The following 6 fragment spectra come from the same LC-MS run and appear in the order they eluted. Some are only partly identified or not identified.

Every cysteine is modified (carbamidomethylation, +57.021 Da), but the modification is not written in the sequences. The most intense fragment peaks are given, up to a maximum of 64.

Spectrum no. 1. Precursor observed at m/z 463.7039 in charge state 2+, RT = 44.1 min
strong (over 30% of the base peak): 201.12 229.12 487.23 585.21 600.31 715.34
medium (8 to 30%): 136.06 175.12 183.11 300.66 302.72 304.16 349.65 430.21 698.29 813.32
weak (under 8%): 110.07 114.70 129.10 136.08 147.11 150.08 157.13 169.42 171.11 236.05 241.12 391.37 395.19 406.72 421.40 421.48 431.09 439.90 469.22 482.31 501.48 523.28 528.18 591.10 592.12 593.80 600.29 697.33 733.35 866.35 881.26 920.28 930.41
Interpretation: LDLGGS[+79.9663]ER 99%
Molecular formula: C34H60N11O17P | Mass error: +2.8 ppm | Measured neutral mass: 925.393 Da
Identified fragments:
internal-LG	171.11
y1+	175.12
a2+	201.12
b2+	229.12
y6-H3PO4++	300.66
y2+	304.16
y6++	349.65
y4-H3PO4+	430.21
y5-H3PO4+	487.23
y4+	528.18
y5+	585.21
y6-H3PO4+	600.31
y6+	698.29
y7-H3PO4+	715.34
y7+	813.32

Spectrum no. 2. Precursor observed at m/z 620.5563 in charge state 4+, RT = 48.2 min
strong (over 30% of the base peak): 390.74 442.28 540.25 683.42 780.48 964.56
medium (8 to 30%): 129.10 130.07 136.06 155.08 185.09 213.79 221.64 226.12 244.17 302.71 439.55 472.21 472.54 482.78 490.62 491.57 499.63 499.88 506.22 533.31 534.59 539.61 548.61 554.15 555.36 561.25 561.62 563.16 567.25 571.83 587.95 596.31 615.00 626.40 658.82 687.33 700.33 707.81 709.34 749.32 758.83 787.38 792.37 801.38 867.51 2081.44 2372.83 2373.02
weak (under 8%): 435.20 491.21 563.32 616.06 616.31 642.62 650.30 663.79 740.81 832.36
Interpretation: QRDAS[+79.9663]PGRGSHGQTPSPGALPLGR 80% or QRDASPGRGS[+79.9663]HGQTPSPGALPLGR 5%
The site of the modification is ambiguous.
Measured neutral mass: 2478.196 Da
Identified fragments, taking the likeliest candidate:
internal-PG	155.08
internal-PS	185.09
y4++	221.64
internal-PGA	226.12
y8++	390.74
y4+	442.28
b13+++	472.21
b13+++ isotope	472.54
y10++	482.78
y11++	533.31
b5-H3PO4+	540.25
y5+	555.36
b16+++	567.25
precursor-H2O++++	616.06
precursor-NH3++++	616.31
y6+	626.40
b13-H3PO4++	658.82
y7+	683.42
b13++	707.81
b14-H3PO4++	709.34
b14-H2O++	749.32
y8+	780.48
b16-H3PO4++	801.38
y9+	867.51
y10+	964.56

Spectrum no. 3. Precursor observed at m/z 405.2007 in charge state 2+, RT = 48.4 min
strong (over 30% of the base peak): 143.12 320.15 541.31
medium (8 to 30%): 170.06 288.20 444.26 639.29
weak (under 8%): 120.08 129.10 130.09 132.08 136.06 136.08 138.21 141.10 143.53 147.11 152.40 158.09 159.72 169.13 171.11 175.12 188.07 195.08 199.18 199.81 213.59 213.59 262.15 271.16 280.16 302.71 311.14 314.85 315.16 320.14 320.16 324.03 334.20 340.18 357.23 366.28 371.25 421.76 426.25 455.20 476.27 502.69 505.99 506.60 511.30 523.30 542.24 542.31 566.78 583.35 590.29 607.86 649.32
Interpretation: GIPSS[+79.9663]LR 90% or GIPS[+79.9663]SLR 5%
The site of the modification is ambiguous.
Molecular formula: C31H57N10O13P | Mass error: +3.0 ppm | Measured neutral mass: 808.387 Da
Identified fragments, taking the likeliest candidate:
a2+	143.12
y1-NH3+	158.09
b2+	171.11
y1+	175.12
y5-H3PO4++	271.16
y2+	288.20
y5-H2O++	311.14
y5++	320.15
y3-H3PO4+	357.23
y4-H3PO4+	444.26
y3+	455.20
y5-H3PO4+	541.31
y4+	542.24
y5+	639.29

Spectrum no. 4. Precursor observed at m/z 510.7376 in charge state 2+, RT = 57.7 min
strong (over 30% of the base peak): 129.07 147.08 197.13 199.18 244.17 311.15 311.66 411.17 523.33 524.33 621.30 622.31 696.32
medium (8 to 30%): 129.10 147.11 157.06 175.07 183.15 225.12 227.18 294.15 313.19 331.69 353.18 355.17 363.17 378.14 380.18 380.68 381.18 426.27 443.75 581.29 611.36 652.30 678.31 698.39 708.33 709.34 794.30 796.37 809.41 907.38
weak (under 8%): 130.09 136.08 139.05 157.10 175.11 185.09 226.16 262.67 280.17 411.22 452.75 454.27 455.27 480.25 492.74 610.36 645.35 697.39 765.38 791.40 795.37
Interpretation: LLDTS[+79.9663]TYK 80% or LLDT[+79.9663]STYK 20%
The site of the modification is ambiguous.
Measured neutral mass: 1019.461 Da
Identified fragments, taking the likeliest candidate:
y1-H2O+	129.10
y1-NH3+	130.09
imm(Y)	136.08
y1+	147.11
a2+	199.18
b2+	227.18
y3+	411.22
y4-H3PO4+	480.25
y5-H3PO4+	581.29
y6-H3PO4+	696.32
y6+	794.30
y7-H3PO4+	809.41
y7+	907.38

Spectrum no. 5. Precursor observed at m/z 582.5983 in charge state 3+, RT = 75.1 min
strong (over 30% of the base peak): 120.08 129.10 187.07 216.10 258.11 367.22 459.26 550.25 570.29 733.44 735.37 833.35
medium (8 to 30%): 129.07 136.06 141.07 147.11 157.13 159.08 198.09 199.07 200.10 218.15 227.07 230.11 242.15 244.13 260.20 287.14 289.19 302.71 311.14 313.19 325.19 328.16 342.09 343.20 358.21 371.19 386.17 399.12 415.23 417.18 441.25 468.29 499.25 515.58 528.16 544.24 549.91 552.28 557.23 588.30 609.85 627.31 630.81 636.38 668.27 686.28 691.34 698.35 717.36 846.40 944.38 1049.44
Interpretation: ADALQAGASQFETS[+79.9663]AAK 98%
Molecular formula: C70H113N20O30P | Mass error: +3.5 ppm | Measured neutral mass: 1744.773 Da
Identified fragments:
imm(F)	120.08
internal-AG	129.07
y1-H2O+	129.10
y1+	147.11
a2+	159.08
b2+	187.07
internal-SQ-H2O	198.09
internal-QA	200.10
internal-SQ	216.10
y2+	218.15
a3+	230.11
internal-LQ	242.15
b3+	258.11
internal-ASQ	287.14
y3+	289.19
internal-ALQ	313.19
internal-QAGA	328.16
a4+	343.20
y4-H3PO4+	358.21
b4+	371.19
y7++	417.18
y5-H3PO4+	459.26
b5+	499.25
b6-H2O+	552.28
y5+	557.23
b6+	570.29
y6-H3PO4+	588.30
b7+	627.31
y6-H2O+	668.27
y6+	686.28
b8+	698.35
y7-H3PO4+	735.37
y7+	833.35
y8-NH3+	944.38

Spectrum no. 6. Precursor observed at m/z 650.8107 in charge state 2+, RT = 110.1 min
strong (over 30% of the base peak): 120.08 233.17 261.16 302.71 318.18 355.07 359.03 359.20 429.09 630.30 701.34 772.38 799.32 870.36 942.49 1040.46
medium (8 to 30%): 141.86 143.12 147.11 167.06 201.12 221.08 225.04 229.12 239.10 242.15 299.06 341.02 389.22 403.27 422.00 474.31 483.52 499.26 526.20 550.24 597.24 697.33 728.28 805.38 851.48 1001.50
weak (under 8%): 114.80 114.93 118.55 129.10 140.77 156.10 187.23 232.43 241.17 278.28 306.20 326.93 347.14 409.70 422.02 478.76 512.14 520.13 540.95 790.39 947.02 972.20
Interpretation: FLGLAAMAS[+79.9663]PSR 98%
Molecular formula: C54H90N15O18PS | Mass error: +1.7 ppm | Measured neutral mass: 1299.607 Da
Identified fragments:
imm(F)	120.08
a2+	233.17
internal-GLA	242.15
b2+	261.16
b3+	318.18
y3+	359.20
y5-H3PO4+	499.26
y4+	526.20
y5+	597.24
y6-H3PO4+	630.30
y7-H3PO4+	701.34
y6+	728.28
y8-H3PO4+	772.38
y7+	799.32
y8+	870.36
y10-H3PO4+	942.49
y10+	1040.46

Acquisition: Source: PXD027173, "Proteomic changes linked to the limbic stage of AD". Sample: Homo sapiens. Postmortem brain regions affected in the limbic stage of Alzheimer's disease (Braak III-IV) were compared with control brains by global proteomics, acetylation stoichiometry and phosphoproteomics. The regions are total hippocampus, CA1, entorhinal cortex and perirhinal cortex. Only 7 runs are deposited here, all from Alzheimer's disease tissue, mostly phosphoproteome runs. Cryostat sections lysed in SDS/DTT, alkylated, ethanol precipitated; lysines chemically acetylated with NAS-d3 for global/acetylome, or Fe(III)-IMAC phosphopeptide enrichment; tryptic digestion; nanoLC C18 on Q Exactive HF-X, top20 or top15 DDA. Sample details: material: brain tissue, perirhinal cortex; clinical group: Alzheimer's disease (Braak stage III-IV); extract: Fe(III)-IMAC phosphopeptide enrichment. Protease: trypsin. Fragmented using HCD.